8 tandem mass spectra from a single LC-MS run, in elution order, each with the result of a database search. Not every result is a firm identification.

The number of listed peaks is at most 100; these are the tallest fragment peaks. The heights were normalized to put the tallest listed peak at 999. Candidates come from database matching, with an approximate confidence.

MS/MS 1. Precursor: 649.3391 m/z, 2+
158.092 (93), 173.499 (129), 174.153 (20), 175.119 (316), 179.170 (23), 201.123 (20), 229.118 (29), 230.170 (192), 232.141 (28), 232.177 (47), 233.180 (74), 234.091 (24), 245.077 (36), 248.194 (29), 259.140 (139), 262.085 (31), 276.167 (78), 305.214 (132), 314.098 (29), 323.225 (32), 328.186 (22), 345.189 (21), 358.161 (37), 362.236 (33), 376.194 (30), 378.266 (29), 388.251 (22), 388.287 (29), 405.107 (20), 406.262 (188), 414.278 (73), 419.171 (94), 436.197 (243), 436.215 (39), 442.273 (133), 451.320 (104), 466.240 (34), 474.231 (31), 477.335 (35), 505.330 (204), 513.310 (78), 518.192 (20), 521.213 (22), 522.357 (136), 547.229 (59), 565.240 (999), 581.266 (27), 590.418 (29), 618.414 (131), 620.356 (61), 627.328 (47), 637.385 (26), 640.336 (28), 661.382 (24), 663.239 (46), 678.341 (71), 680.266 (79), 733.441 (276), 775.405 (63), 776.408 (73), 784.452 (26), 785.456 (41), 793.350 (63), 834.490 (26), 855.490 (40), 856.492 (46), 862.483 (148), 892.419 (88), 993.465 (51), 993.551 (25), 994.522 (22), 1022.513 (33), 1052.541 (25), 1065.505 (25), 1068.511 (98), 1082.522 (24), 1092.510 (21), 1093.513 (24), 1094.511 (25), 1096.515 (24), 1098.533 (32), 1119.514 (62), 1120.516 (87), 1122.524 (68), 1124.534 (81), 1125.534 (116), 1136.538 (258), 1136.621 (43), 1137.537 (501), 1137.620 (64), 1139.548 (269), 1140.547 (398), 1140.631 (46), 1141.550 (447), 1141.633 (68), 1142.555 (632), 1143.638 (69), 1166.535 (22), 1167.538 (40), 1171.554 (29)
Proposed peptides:
1. [TMTpro]-TVIDEC[Carbamidomethyl]TR | 99%
Monoisotopic mass: 1296.6668 Da
Explained intensity: 39%
Precursor neutral mass: 1296.664 Da
Labelled peaks:
- y1-NH3, 158.092
- y1, 175.119
- y2-NH3, 259.140
- y2, 276.167
- cleaved tag, 305.214
- int(VID), 328.186
- int(IDE), 358.161
- a1, 378.266
- int(DEC[Carbamidomethyl]), 405.107
- b1, 406.262
- y3-NH3, 419.171
- y3, 436.197
- a2, 477.335
- b2, 505.330
- int(IDEC[Carbamidomethyl]), 518.192
- y4-H2O, 547.229
- y4, 565.240
- a3, 590.418
- b3, 618.414
- precursor-H2O(2+), 640.336
- y5-NH3, 663.239
- y5, 680.266
- b4, 733.441
- y6, 793.350
- a5, 834.490
- b5, 862.483
- y7, 892.419
- a6, 994.522
- b6, 1022.513

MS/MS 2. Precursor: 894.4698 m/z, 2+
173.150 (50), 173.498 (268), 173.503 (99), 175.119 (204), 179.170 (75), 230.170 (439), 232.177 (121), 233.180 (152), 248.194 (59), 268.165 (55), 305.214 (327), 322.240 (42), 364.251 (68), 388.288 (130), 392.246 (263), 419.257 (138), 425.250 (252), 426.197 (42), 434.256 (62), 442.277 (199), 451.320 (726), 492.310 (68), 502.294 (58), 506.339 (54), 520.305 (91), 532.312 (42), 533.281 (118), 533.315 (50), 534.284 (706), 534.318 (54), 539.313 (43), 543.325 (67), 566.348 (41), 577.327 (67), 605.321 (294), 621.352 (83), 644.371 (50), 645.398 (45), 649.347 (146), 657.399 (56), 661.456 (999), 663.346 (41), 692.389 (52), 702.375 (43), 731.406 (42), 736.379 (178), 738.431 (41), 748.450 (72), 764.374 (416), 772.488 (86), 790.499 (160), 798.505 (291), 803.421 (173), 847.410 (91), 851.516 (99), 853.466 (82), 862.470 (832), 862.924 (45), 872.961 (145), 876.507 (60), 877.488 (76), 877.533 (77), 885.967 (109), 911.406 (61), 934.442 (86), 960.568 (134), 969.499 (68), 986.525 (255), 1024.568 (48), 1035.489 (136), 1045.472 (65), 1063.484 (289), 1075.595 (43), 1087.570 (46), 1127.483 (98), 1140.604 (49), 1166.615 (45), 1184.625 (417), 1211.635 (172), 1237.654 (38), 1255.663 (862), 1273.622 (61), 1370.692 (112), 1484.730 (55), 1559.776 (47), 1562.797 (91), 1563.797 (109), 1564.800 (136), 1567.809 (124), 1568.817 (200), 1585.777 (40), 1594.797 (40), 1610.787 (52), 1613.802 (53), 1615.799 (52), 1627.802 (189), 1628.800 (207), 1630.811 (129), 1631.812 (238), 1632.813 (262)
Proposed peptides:
1. [TMTpro]-SQEDM[Oxidation]SEPLK[TMTpro] | 99%
Monoisotopic mass: 1786.9268 Da
Explained intensity: 36%
Precursor neutral mass: 1786.925 Da
Labelled peaks:
- cleaved tag, 305.214
- a1, 364.251
- b1, 392.246
- y1, 451.320
- a2, 492.310
- b2-H2O, 502.294
- b2, 520.305
- a3, 621.352
- b3, 649.347
- y3, 661.456
- a4, 736.379
- b4, 764.374
- y4-H2O, 772.488
- y4, 790.499
- b5-CH4SO, 847.410
- precursor-CH4SO(2+), 862.470
- y5, 877.533
- b5, 911.406
- b6-CH4SO, 934.442
- y6-CH4SO, 960.568
- y6, 1024.568
- b7-CH4SO, 1063.484
- y7-CH4SO, 1075.595
- b7, 1127.483
- b9-CH4SO, 1273.622

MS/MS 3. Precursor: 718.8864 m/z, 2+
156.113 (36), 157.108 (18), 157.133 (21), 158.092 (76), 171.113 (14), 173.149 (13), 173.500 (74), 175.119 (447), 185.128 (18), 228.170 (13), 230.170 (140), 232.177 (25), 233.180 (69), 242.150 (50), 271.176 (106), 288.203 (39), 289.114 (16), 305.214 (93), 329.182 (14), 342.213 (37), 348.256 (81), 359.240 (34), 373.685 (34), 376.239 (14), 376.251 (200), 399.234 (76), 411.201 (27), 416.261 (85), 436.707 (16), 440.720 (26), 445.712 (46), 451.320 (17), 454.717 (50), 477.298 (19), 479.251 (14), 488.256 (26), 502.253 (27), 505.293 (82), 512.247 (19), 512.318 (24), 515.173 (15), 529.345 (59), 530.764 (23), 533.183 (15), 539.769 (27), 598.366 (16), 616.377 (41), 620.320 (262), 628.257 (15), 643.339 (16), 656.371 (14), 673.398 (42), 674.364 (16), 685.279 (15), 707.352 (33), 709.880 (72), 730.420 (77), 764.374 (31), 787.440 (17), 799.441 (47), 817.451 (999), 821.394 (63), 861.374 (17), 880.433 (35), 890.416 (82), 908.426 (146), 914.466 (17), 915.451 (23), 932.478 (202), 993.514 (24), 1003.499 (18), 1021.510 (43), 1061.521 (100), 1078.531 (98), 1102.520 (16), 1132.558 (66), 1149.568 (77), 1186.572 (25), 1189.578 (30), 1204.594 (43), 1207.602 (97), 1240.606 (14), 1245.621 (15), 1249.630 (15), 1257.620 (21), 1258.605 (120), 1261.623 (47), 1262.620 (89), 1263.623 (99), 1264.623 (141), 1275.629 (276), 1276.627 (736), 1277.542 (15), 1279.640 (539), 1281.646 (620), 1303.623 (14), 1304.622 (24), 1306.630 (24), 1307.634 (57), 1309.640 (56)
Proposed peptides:
1. [TMTpro]-AEDSGGSLGALR | 99%
Monoisotopic mass: 1435.7592 Da
Explained intensity: 51%
Precursor neutral mass: 1435.758 Da
Labelled peaks:
- y1-H2O, 157.108
- int(AL-CO), 157.133
- y1-NH3, 158.092
- int(LG), 171.113
- y1, 175.119
- int(AL), 185.128
- int(LGA), 242.150
- y2-NH3, 271.176
- y2, 288.203
- int(SGGS), 289.114
- cleaved tag, 305.214
- int(SLGA), 329.182
- y3-NH3, 342.213
- a1, 348.256
- y3, 359.240
- b1, 376.251
- y4-NH3, 399.234
- y4, 416.261
- a2, 477.298
- b2, 505.293
- y5-NH3, 512.318
- y5, 529.345
- y6-H2O, 598.366
- y6, 616.377
- b3, 620.320
- y7-NH3, 656.371
- y7, 673.398
- b4, 707.352
- precursor-H2O(2+), 709.880
- y8, 730.420
- b5, 764.374
- y9-H2O, 799.441
- y9, 817.451
- b6, 821.394
- a7, 880.433
- b7-H2O, 890.416
- b7, 908.426
- y10-H2O, 914.466
- y10-NH3, 915.451
- y10, 932.478
- a8, 993.514
- b8-H2O, 1003.499
- b8, 1021.510
- y11, 1061.521
- b9, 1078.531
- b10, 1149.568

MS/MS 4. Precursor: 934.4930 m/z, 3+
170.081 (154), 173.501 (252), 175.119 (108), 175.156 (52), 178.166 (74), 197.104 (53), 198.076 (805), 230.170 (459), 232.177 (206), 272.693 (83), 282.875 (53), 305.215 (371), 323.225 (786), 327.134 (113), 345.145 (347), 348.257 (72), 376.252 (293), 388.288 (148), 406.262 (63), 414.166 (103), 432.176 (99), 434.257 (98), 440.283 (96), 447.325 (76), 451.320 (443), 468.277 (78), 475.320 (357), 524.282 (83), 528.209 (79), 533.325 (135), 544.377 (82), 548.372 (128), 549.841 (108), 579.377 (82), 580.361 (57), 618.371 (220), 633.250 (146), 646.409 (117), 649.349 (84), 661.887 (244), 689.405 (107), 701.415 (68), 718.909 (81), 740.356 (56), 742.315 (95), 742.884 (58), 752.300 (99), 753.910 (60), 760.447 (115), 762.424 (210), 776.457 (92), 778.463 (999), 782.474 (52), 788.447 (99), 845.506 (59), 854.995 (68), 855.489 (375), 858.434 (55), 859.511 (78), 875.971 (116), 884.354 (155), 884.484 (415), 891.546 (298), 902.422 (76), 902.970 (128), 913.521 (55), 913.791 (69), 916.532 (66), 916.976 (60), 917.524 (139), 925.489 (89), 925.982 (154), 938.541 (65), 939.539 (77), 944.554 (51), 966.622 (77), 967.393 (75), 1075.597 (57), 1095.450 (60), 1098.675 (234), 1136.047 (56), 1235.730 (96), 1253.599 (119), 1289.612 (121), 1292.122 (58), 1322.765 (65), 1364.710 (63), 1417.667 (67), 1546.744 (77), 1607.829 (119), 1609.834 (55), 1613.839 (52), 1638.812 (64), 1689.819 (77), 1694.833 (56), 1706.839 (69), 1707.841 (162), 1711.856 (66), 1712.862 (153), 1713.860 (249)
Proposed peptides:
1. [TMTpro]-AVSVSTDPSGC[Carbamidomethyl]NFAILQSDPK[TMTpro] | 60%
Precursor neutral mass: 2800.457 Da
Labelled peaks:
- cleaved tag, 305.215
- a1, 348.257
- b1, 376.252
- a2, 447.325
- y1, 451.320
- b2, 475.320
- y2, 548.372
- y9(2+), 661.887
- y10(2+), 718.909
- y9, 1322.765

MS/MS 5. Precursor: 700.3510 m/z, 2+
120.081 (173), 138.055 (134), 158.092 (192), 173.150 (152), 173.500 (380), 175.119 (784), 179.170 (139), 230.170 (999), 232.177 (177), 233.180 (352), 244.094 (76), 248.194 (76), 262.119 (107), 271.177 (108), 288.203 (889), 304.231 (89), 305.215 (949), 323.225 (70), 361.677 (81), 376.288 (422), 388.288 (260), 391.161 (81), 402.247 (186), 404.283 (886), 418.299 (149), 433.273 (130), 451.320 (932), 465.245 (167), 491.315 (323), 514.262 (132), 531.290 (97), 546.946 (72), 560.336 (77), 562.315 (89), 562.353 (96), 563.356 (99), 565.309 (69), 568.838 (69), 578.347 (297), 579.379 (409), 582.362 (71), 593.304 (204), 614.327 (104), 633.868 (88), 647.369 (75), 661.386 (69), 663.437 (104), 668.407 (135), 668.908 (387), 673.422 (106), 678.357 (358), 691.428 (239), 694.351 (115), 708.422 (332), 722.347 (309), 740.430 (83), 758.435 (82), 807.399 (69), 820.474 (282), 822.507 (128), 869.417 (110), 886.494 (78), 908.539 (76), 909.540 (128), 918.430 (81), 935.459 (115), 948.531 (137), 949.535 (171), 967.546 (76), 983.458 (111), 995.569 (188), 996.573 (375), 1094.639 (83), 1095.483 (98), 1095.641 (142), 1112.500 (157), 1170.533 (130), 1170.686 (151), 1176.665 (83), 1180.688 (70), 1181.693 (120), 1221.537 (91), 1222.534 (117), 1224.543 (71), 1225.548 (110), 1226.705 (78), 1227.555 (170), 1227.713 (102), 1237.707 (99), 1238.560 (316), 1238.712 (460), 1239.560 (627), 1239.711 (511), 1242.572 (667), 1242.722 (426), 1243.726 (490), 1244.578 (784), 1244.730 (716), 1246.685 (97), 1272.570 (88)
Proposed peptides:
1. [TMTpro]-C[Carbamidomethyl]QEFNELR | 99%
Monoisotopic mass: 1398.6886 Da
Explained intensity: 23%
Precursor neutral mass: 1398.687 Da
Labelled peaks:
- immonium F, 120.081
- y1-NH3, 158.092
- y1, 175.119
- y2-NH3, 271.177
- y2, 288.203
- cleaved tag, 305.215
- b1, 465.245
- y4-NH3, 514.262
- y4, 531.290
- a2, 565.309
- b2, 593.304
- y5, 678.357
- a3, 694.351
- b3, 722.347
- y6, 807.399
- b4, 869.417
- y7-NH3, 918.430
- y7, 935.459
- b5, 983.458
- b6-NH3, 1095.483
- b6, 1112.500

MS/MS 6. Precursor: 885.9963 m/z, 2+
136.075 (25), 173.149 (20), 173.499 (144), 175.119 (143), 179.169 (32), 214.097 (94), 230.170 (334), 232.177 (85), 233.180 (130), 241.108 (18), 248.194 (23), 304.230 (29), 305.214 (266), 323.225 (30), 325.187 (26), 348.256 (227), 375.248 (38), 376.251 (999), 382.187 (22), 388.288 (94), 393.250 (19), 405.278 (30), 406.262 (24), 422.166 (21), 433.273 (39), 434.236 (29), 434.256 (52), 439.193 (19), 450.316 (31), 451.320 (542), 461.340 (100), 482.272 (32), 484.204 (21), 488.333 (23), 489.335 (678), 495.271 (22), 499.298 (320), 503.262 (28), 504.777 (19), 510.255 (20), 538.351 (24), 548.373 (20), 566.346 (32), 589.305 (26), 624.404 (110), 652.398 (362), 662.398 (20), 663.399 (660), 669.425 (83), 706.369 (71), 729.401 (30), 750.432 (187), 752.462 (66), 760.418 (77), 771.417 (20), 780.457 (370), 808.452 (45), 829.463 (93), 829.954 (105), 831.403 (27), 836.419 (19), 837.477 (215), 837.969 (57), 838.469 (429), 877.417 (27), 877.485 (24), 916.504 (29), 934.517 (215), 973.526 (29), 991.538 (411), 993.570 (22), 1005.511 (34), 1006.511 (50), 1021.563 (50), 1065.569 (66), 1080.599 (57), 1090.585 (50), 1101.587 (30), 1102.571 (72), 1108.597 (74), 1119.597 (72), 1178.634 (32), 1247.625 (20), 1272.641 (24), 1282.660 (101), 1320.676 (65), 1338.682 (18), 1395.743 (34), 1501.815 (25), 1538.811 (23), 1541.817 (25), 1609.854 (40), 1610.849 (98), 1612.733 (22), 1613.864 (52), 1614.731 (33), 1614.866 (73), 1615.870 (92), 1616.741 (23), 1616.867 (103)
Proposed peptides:
1. [TMTpro]-AIYQGPSSPDK[TMTpro] | 99%
Monoisotopic mass: 1769.9809 Da
Explained intensity: 58%
Precursor neutral mass: 1769.978 Da
Labelled peaks:
- immonium Y, 136.075
- cleaved tag, 305.214
- a1, 348.256
- b1, 376.251
- y1, 451.320
- a2, 461.340
- int(PSSPD), 484.204
- b2, 489.335
- y2, 566.346
- a3, 624.404
- b3, 652.398
- y3, 663.399
- y4, 750.432
- a4, 752.462
- b4, 780.457
- b5, 837.477
- precursor-NH3(2+), 877.485
- y7-H2O, 973.526
- y7, 991.538
- a7, 993.570
- b7, 1021.563
- a8, 1080.599
- b8-H2O, 1090.585
- y8-H2O, 1101.587
- y8-NH3, 1102.571
- b8, 1108.597
- y8, 1119.597
- y9, 1282.660
- b10, 1320.676
- y10, 1395.743

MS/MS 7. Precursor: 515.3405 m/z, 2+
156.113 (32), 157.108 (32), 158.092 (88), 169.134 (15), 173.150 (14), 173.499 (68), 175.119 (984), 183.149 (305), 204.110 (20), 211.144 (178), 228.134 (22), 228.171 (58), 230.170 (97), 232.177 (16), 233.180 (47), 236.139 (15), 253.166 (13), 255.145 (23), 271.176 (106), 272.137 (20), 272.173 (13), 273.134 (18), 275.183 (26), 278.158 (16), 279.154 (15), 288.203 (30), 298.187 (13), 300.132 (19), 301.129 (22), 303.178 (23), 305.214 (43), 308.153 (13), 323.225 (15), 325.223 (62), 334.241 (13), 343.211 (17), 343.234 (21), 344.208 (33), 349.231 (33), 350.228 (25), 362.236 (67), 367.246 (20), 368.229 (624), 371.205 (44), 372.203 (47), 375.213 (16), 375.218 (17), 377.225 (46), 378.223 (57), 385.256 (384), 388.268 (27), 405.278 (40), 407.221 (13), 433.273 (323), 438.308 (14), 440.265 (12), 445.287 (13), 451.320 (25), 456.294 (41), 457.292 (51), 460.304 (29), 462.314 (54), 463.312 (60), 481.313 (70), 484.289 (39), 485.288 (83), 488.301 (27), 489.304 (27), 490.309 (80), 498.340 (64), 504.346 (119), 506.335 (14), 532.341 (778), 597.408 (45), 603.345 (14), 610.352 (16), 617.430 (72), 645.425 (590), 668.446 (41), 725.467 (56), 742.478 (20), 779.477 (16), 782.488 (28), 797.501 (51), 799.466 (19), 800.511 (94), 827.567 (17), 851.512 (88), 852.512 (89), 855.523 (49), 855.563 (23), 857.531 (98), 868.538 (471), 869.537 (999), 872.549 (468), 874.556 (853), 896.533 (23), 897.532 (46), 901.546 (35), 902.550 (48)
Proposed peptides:
1. [TMTpro]-GAVIPIR | 99%
Monoisotopic mass: 1028.6667 Da
Explained intensity: 49%
Precursor neutral mass: 1028.666 Da
Labelled peaks:
- y1-H2O, 157.108
- y1-NH3, 158.092
- y1, 175.119
- int(IP-CO), 183.149
- int(IP), 211.144
- y2-NH3, 271.176
- y2, 288.203
- cleaved tag, 305.214
- a1, 334.241
- b1, 362.236
- y3-H2O, 367.246
- y3-NH3, 368.229
- y3, 385.256
- a2, 405.278
- b2, 433.273
- y4-NH3, 481.313
- y4, 498.340
- a3, 504.346
- precursor-H2O(2+), 506.335
- b3, 532.341
- y5, 597.408
- a4, 617.430
- b4, 645.425
- y6, 668.446
- b5, 742.478
- a6, 827.567
- b6, 855.563

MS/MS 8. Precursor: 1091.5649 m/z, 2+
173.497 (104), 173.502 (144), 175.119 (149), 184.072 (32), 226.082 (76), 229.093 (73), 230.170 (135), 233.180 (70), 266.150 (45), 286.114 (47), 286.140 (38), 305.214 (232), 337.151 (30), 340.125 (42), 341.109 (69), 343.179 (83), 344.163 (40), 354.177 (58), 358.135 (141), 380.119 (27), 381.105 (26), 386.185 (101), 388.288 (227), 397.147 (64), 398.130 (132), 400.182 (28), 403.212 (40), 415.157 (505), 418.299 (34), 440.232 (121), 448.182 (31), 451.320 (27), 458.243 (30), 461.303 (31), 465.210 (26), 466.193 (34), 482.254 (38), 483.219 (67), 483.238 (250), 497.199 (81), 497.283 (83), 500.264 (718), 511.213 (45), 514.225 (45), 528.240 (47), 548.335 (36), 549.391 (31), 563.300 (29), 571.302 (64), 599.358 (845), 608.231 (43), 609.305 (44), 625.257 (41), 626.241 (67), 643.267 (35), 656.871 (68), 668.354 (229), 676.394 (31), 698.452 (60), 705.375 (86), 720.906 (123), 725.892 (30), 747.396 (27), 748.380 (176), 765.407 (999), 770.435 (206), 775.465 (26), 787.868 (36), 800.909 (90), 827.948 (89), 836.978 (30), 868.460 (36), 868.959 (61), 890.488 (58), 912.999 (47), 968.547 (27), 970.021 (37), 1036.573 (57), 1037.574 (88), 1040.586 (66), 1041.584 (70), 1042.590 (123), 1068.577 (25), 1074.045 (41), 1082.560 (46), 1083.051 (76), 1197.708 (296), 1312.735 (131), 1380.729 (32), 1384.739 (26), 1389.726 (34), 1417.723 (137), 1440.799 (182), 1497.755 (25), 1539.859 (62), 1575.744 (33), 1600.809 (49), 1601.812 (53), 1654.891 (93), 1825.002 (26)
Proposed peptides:
1. [Acetyl]-SNNGLDVQDK[TMTpro]PPAPPMR | 99%
Monoisotopic mass: 2181.1173 Da
Explained intensity: 71%
Precursor neutral mass: 2181.115 Da
Labelled peaks:
- y1, 175.119
- b2-H2O, 226.082
- int(NN), 229.093
- int(PPA), 266.150
- int(NNG), 286.114
- int(GLD), 286.140
- cleaved tag, 305.214
- b3-H2O, 340.125
- b3-NH3, 341.109
- b3, 358.135
- y3-NH3, 386.185
- b4-H2O, 397.147
- b4-NH3, 398.130
- int(NGLD), 400.182
- y3, 403.212
- b4, 415.157
- y4-H2O, 482.254
- y4-NH3, 483.238
- y4, 500.264
- b5-NH3, 511.213
- b5, 528.240
- int(DK[TMTpro]), 548.335
- y5, 571.302
- y8(2+), 599.358
- b6-H2O, 625.257
- b6-NH3, 626.241
- b6, 643.267
- y9(2+), 656.871
- y6, 668.354
- int(QDK[TMTpro]), 676.394
- int(K[TMTpro]PPA), 698.452
- y10(2+), 720.906
- y7-NH3, 748.380
- y7, 765.407
- y11(2+), 770.435
- int(VQDK[TMTpro]), 775.465
- y12(2+), 827.948
- y14(2+), 912.999
- y15(2+), 970.021
- precursor-H2O(2+), 1082.560
- precursor-NH3(2+), 1083.051
- y8, 1197.708
- y9, 1312.735
- a10, 1389.726
- b10, 1417.723
- y10, 1440.799
- b11-NH3, 1497.755
- y11, 1539.859
- y12, 1654.891
- y14, 1825.002

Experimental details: The biological material was derived from Rattus norvegicus. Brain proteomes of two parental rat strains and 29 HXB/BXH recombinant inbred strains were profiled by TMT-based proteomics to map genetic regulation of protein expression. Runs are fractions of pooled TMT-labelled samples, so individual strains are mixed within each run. Sample details: material: whole brain. The peptides result from digestion with trypsin. Measured on Orbitrap Fusion (HCD).